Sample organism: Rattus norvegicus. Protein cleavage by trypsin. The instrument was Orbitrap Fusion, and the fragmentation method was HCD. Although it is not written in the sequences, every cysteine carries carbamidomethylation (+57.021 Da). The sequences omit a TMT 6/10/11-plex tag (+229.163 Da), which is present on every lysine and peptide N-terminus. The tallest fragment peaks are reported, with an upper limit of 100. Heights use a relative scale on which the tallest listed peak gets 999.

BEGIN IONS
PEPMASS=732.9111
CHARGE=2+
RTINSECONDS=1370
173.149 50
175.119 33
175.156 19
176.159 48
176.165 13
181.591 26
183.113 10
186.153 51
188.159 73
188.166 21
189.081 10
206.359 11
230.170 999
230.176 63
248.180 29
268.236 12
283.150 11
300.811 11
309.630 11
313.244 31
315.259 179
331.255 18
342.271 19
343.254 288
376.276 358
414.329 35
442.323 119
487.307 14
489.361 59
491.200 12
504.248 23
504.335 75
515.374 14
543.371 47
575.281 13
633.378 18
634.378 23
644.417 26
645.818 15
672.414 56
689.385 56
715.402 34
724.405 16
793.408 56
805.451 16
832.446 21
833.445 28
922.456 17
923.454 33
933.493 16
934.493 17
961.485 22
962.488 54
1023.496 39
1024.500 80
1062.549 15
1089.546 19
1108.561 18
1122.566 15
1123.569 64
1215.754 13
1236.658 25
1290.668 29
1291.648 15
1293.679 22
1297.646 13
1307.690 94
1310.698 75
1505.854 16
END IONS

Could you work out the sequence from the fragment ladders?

Since the precursor at m/z 732.9111 has charge 2+, its neutral mass is 1463.808 Da.

The y-ion series, read from the C-terminus, with a start of 19.018 (water plus a proton):
y1 376.276: +357.258 = K(+229.16)
y2 504.335: +128.059 = Q
y3 633.378: +129.043 = E
y4 793.408: +160.030 = C(+57.02)
y5 922.456: +129.048 = E
y6 1023.496: +101.040 = T
y7 1122.566: +99.070 = V
End of the y ladder to MH+: 342.25 = L/I with the terminal +229.16

b series, read from the N-terminus, beginning at a proton (1.007):
b1 343.254: +342.247 = L/I with the terminal +229.16
b2 442.323: +99.069 = V
b3 543.371: +101.048 = T
b4 672.414: +129.043 = E
b5 832.446: +160.032 = C(+57.02)
b6 961.485: +129.039 = E
b7 1089.546: +128.061 = Q
From the end of the b ladder to the whole peptide (MH+, less water): 357.26 = K(+229.16)

The spectrum is assigned to LVTECEQK, calculated mass 1463.806 Da. Telling L from I takes more than these masses.

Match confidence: high
Annotated peaks:
  230.170 tag ion
  315.259 a1
  343.254 b1
  376.276 y1
  414.329 a2
  442.323 b2
  487.307 y2-NH3
  504.335 y2
  515.374 a3
  543.371 b3
  633.378 y3
  644.417 a4
  672.414 b4
  793.408 y4
  832.446 b5
  922.456 y5
  933.493 a6
  934.493 a6 13C
  961.485 b6
  1023.496 y6
  1089.546 b7
  1122.566 y7